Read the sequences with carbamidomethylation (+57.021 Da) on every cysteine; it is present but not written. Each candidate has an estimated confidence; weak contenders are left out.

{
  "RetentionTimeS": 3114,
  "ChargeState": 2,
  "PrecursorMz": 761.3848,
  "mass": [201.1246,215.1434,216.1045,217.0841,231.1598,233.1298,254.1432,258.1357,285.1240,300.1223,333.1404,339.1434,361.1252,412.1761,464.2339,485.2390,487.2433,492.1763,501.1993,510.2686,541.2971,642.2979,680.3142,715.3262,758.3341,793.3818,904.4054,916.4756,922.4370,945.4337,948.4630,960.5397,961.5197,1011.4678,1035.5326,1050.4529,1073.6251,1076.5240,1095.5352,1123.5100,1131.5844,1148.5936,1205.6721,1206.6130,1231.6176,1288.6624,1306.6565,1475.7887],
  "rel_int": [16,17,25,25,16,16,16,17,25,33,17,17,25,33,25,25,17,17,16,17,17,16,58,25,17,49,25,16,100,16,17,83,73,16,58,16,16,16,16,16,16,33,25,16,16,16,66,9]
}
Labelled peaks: 464.23 = y4, 680.31 = y6, 793.38 = y7, 922.44 = y8, 1035.53 = y9, 1148.59 = y10, 1306.66 = y12, 487.24 = b5, 904.41 = y8-18, 1131.58 = y10-17, 1288.66 = y12-18, 300.12 = b3-17
Match: SQTGLLELSEDTTK
Posterior probability: 99%
Other contenders: none close
Formula: C63H108N16O27
Calculated monoisotopic mass: 1520.7570 Da
Precursor mass error: -1.3 ppm
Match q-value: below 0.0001

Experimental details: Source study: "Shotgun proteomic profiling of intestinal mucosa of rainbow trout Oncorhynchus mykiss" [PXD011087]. The sample comes from Oncorhynchus mykiss. Experimental condition: material: posterior intestinal mucosa; treatment: Yersinia ruckeri biotype 2 (A7959-11) bath exposure; time: 3 days post exposure; extract: FASP tryptic digest. The digestion used trypsin. Instrument = TripleTOF 5600.